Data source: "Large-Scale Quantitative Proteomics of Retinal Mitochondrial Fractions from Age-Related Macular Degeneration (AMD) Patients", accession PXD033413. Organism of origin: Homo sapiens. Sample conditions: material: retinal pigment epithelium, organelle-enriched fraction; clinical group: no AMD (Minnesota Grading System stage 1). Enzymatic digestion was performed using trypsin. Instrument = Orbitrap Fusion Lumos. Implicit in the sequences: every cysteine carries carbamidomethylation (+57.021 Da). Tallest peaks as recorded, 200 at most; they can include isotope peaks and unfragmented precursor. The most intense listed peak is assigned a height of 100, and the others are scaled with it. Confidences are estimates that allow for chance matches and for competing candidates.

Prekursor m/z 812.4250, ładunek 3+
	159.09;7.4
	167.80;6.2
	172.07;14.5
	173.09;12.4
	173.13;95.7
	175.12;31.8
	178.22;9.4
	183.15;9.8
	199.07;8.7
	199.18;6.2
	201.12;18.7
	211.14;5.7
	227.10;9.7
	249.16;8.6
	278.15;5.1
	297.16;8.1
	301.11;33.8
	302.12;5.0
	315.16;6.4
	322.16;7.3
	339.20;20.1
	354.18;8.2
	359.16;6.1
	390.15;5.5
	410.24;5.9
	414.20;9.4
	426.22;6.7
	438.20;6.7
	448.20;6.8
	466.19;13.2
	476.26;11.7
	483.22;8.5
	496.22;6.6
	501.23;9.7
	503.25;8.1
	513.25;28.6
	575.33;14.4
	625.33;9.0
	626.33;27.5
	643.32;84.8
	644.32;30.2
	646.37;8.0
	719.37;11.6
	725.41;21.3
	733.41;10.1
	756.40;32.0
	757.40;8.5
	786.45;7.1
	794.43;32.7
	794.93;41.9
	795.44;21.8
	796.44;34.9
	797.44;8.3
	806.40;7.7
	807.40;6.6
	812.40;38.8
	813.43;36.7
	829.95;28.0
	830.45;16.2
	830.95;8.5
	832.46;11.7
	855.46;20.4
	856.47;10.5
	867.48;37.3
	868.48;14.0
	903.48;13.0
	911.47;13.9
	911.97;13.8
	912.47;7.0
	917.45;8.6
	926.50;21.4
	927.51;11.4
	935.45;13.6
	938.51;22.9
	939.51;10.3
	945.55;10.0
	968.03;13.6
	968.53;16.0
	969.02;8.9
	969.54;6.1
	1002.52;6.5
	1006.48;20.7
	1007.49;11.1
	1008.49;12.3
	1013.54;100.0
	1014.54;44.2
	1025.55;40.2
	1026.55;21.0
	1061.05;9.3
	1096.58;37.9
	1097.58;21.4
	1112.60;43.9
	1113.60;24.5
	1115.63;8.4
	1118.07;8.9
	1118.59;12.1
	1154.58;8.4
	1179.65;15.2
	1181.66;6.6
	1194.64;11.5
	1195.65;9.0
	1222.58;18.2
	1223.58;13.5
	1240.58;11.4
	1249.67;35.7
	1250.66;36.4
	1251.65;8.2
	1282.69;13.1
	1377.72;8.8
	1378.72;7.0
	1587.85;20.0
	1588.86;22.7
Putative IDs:
  SINGELYAPLQHVSAVLPGGAADR 99%
Mods: none
Molecular formula: C107H171N31O34
Calculated monoisotopic mass: 2434.2605 Da
Error: -3.0 ppm
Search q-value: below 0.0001
Protein match: Sorting nexin-27 (SNX27, Q96L92)
Residues: 69-92
Protein's organism: Homo sapiens
Precursor neutral mass: 2434.253 Da
Residues whose order the peaks leave open: S1-I2, G4-E5, P9-L10, P18-G20, A21-D23
Fragment annotation:
y(1)+ 175.12
y(7)+ 643.32
y(7)++ 322.16
y(8)+ 756.40
y(9)+ 855.46
y(10)+ 926.50
y(11)+ 1013.54
y(12)+ 1112.60
y(13)+ 1249.67
y(13)++ 625.33
y(14)+ 1377.72
y(16)+ 1587.85
y(16)++ 794.43
y(17)++ 829.95
y(18)++ 911.47
y(19)++ 968.03
y(21)++ 1061.05
y(22)++ 1118.07
b(2)+ 201.12
b(3)+ 315.16
b(5)+ 501.23
b(20)++ 1002.52
b(3)-H2O+ 297.16
b(4)-H2O+ 354.18
b(5)-H2O+ 483.22
a(2)+ 173.13
internal NG 172.07
internal PL-CO 183.15
internal PL 211.14
internal NGE 301.11
internal PLQ 339.20
internal INGE 414.20
internal PLQH 476.26
internal PLQHV 575.33
internal NGE isotope 302.12
y(7)+ isotope 644.32
y(8)+ isotope 757.40
y(16)++ isotope 794.93
y(16)++ 2nd isotope 795.44
y(17)++ isotope 830.45
y(17)++ 2nd isotope 830.95
y(9)+ isotope 856.47
y(18)++ isotope 911.97
y(18)++ 2nd isotope 912.47
y(10)+ isotope 927.51
y(19)++ isotope 968.53
y(19)++ 2nd isotope 969.02
y(11)+ isotope 1014.54
y(12)+ isotope 1113.60
y(13)+ isotope 1250.66
y(14)+ isotope 1378.72
y(16)+ isotope 1588.86